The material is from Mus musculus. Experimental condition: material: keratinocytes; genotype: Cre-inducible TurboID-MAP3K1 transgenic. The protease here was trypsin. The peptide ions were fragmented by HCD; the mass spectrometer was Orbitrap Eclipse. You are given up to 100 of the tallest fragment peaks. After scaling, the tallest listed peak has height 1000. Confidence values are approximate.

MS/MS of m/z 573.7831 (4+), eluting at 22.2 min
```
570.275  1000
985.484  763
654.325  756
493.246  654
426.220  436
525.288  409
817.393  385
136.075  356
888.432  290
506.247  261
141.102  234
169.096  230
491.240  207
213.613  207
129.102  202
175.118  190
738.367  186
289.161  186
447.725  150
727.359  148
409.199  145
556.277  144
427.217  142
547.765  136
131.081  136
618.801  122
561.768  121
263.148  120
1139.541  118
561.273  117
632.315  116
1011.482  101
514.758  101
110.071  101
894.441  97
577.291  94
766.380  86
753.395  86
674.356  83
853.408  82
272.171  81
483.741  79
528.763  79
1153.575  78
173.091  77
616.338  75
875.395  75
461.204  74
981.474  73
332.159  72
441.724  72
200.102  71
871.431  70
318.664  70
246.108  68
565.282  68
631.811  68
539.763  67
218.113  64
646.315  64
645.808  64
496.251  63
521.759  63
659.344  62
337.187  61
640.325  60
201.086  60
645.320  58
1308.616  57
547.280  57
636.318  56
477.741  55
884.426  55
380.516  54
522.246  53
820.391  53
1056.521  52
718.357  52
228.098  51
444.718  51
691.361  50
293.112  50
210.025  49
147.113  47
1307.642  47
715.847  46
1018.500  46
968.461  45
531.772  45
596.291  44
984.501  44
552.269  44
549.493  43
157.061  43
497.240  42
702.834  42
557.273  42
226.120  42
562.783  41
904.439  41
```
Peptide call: (+57.02)-TSTLRHEEQPAPAYEVHNR
Certainty: favoured
Not ruled out: none in contention
Observed mass: 2291.103 Da
Peaks accounted for: 110.07: imm H, 131.08: a1, 136.08: imm Y, 141.10: internal PA-28, 169.10: internal PA, 175.12: y1, 213.61: y3^2, 218.11: a2, 226.12: internal QP, 228.10: b2-18, 246.11: b2, 263.15: y4^2, 289.16: y2, 293.11: internal YE, 318.66: y5-18^2, 332.16: internal PAY, 337.19: internal PAPA, 380.52: b9^3, 409.20: y6^2, 426.22: y3, 441.72: b7^2, 444.72: y7^2, 461.20: internal PAYE, 493.25: y8^2, 497.24: b8-18^2, 506.25: b8^2, 525.29: y4, 528.76: y9^2, 561.27: b9-18^2, 570.28: b9^2, 577.29: y10^2, 616.34: b5, 618.80: b10^2, 632.32: y11-18^2, 636.32: y5-18, 645.32: b11-18^2, 645.81: b11-17^2, 646.32: b11-17^2+i, 654.33: y5, 738.37: b13^2, 753.40: b6, 817.39: y6, 888.43: y7, 968.46: y8-17, 985.48: y8, 1011.48: b8, 1056.52: y9, 1139.54: b9, 1153.58: y10, 1307.64: b11